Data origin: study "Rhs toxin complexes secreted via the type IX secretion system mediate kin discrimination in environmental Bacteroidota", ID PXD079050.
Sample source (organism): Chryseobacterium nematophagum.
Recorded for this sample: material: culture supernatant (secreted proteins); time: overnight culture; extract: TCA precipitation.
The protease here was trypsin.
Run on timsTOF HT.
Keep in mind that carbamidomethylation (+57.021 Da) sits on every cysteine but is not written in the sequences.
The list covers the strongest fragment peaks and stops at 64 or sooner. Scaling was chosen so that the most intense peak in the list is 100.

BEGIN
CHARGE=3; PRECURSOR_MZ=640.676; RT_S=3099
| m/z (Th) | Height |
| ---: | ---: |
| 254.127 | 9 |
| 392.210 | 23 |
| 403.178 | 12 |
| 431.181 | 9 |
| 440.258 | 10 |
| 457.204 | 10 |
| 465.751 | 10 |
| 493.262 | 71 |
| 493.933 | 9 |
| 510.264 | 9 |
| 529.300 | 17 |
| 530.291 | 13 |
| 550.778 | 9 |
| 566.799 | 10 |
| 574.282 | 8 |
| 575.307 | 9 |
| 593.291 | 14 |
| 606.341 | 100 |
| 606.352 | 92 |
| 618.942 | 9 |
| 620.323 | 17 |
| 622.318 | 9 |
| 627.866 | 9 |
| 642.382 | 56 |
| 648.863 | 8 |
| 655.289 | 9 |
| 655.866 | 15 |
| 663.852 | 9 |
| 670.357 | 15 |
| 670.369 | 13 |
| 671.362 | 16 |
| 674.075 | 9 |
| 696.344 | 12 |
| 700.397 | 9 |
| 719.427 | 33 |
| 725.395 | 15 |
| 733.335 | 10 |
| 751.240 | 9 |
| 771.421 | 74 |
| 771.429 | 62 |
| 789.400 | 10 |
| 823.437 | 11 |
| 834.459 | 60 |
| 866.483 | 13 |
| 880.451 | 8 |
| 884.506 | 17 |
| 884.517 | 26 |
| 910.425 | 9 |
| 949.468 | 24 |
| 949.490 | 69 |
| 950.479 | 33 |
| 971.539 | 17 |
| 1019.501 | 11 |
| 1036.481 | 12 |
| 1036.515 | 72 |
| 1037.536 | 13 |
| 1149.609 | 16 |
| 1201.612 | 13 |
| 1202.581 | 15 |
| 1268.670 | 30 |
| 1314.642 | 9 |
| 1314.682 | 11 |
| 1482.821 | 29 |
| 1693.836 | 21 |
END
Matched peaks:
ion	m/z
y4	392.210
internal-LSDD	431.181
y5	493.262
b5	529.300
y11-NH3²⁺	566.799
y11²⁺	575.307
y6	606.341
b6	642.382
y7	719.427
b7	771.421
y8	834.459
b8-H2O	866.483
b8	884.506
y9	949.490
b9	971.539
y10-NH3	1019.501
y10	1036.515
y11	1149.609
b11	1201.612
b12	1314.682
Ranking:
1) GKETIIELSDDILTSASK, probability 99%
Modifications: none
Molecular formula: C82H142N20O32
Bonds covered: 10 of 17
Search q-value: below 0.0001
Source protein: Uncharacterized protein (D1632_12735, A0A3M7L8Y0)
Position in protein: 129-146
Species: Chryseobacterium nematophagum
Observed mass: 1919.006 Da
Order not shown by the fragments: G1-I5, S15-K18